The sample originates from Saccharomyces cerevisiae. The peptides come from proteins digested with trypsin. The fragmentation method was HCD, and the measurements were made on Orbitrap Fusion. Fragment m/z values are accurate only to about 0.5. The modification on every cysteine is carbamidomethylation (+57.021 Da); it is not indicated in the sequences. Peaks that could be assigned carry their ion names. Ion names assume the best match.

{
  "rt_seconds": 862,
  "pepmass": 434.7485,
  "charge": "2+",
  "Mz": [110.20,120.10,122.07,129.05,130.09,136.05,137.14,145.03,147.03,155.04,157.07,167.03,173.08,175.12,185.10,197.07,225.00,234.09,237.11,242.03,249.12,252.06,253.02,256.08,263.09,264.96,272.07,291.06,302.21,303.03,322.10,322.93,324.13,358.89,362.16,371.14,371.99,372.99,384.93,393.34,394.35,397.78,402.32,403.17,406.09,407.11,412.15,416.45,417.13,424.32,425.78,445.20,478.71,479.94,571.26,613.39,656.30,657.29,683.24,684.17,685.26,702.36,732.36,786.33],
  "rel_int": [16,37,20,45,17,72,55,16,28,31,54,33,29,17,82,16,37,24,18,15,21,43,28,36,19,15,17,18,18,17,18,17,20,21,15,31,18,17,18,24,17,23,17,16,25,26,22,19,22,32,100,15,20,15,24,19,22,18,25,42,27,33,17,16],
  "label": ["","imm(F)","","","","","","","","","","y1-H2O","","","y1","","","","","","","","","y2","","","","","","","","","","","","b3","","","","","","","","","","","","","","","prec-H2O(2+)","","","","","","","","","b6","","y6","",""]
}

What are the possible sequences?
R(+10.01)FGIEAR(+10.01) [0.98]

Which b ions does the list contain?
b3 and b6.

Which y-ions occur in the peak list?
y1, y2 and y6.

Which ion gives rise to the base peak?
m/z 425.78 corresponds to prec-H2O(2+), i.e. the whole peptide after loss of water.